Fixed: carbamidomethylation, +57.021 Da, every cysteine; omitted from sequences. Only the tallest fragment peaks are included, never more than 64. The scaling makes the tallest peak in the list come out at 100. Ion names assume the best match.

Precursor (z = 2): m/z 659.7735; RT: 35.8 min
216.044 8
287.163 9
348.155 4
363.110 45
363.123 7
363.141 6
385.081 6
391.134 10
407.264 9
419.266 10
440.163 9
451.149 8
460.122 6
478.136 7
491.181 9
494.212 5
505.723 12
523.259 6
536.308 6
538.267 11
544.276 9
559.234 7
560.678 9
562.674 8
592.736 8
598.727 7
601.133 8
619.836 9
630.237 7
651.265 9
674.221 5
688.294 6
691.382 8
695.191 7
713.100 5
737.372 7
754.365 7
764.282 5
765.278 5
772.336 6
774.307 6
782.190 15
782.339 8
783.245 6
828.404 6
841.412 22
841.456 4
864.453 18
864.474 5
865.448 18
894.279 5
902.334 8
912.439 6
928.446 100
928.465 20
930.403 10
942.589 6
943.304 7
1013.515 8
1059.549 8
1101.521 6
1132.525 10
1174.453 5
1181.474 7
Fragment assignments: 407.264 y3 +FLK, 536.308 y4 +E, 841.412 y7 +SM(ox)A, 928.446 y8 +S, 538.267 y9^2 +F, 478.136 b3 +Y(ph)FS, 783.245 b6 +SM(ox)A, 460.122 b3-18, 894.279 b7-18, 216.044 a1, 363.110 a2, 651.265 p-17^2, 348.155 int AEF
Assignment: Y(ph)FSSM(ox)AEFLK
Reliability: 0.99
Could also be: none found
Mods: phosphorylation on Y1 and oxidation on M5
Elemental formula: C58H84N11O20PS
Precursor mass error: -2.1 ppm
Intensity explained: 37%
Bonds covered: 5 of 9
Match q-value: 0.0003
From protein: U4/U6 small nuclear ribonucleoprotein Prp31 (PRPF31, Q8WWY3)
Residues: 479-488
Species: Homo sapiens
Precursor neutral mass: 1317.532 Da
Residues whose order the peaks leave open: S4-A6, F8-K10

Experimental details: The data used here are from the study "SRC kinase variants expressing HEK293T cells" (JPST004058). The sample originates from Homo sapiens. Sample details: strain: HEK293T; material: cell lysate; extract: TiO2 phosphopeptide enrichment. The enzyme used for digestion was trypsin.